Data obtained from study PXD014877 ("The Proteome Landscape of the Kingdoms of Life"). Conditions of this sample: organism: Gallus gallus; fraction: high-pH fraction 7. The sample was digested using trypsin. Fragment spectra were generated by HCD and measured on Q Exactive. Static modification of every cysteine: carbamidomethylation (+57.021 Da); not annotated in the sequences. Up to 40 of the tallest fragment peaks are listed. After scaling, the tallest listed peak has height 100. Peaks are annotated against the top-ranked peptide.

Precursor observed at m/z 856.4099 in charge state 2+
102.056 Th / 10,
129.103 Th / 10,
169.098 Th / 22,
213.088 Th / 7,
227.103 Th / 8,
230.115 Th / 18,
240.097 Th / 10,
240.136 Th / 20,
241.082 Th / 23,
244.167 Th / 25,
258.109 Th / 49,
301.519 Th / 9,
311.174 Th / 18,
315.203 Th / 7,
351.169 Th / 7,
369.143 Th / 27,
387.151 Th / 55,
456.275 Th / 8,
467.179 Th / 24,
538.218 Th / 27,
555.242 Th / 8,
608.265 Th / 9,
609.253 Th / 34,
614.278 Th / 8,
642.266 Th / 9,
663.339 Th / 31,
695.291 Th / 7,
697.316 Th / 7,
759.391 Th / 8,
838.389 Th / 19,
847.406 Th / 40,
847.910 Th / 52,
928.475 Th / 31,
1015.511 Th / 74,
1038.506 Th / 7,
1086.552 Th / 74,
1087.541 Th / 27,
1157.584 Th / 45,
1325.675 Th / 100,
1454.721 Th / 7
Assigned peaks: y2 +PK (244.167), y3 +A (315.203), y10 (928.475), y11 +S (1015.511), y12 +A (1086.552), y13 +A (1157.584), y15 +PA (1325.675), y15(2+) (663.339), y16 +E (1454.721), b2 +QE (258.109), b3 +E (387.151), b5 +PA (555.242), b7 +AA (697.316), y1-H2O (129.103), b2-H2O (240.097), b2-NH3 (241.082), b3-H2O (369.143), b4-NH3 (467.179), b5-NH3 (538.218), b6-H2O (608.265), b6-NH3 (609.253), a2 (230.115), prec-H2O(2+) (847.406), internal PA (169.098), internal EP (227.103), internal PAA (240.136), internal PAAA (311.174), immonium E (102.056), prec-H2O(2+) 13C (847.910)
Suggested sequence: QEEPAAASAPAASSEAPK
Est. probability: 0.90
Competing matches: n/a
Chemical formula: C71H114N20O29 | Calculated mass: 1710.8061 Da | Precursor error: -0.5 ppm | Share of listed intensity explained: 88% | Bonds covered: 8 of 17 | Protein: Brain acid soluble protein 1 homolog (BASP1, P23614) | Location: 116-133 | Protein's organism: Gallus gallus | Neutral mass: 1710.805 Da